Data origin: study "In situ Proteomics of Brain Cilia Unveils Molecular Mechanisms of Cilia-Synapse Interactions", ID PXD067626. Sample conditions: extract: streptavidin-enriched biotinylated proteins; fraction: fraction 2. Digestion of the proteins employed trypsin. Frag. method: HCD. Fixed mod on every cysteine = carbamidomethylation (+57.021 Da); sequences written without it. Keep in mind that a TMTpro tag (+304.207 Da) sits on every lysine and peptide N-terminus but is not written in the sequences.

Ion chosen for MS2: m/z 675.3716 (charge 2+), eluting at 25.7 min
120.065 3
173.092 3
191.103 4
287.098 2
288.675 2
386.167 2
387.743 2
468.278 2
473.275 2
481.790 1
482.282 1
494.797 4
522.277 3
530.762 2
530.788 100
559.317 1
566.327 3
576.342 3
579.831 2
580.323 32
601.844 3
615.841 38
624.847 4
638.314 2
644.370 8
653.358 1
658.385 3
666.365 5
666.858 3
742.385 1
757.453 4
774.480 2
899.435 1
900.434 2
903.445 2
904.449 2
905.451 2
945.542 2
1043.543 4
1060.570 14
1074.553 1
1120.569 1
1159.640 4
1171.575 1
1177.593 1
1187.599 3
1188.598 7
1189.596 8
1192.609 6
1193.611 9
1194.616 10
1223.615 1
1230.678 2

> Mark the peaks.
120.065 is y1 +T | 191.103 is y2 +A | 576.342 is b2 +RD | 774.480 is b4 +VV | 945.542 is b6 +GN | 473.275 is b6(2+) | 1060.570 is b7 +D | 530.788 is b7(2+) | 1159.640 is b8 +V | 580.323 is b8(2+) | 1230.678 is b9 +A | 615.841 is b9(2+) | 173.092 is y2-H2O | 559.317 is b2-NH3 | 658.385 is b3-NH3 | 757.453 is b4-NH3 | 1043.543 is b7-NH3 | 522.277 is b7-NH3(2+) | 666.365 is p-H2O(2+) | 666.858 is p-NH3(2+) | 287.098 is internal GND | 386.167 is internal VGND

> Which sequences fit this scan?
#1 RDVVGNDVAT (99%)

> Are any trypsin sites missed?
n = 1; after R1.

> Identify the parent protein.
Actin-binding protein WASF2 (Wasf2, Q8BH43), residues 461 to 470.

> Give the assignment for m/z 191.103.
At m/z 191.103 the ion is y2, which denotes the last 2 residues (AT), charge 1+.

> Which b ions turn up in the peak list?
b2, b4, b6, b7, b8 and b9.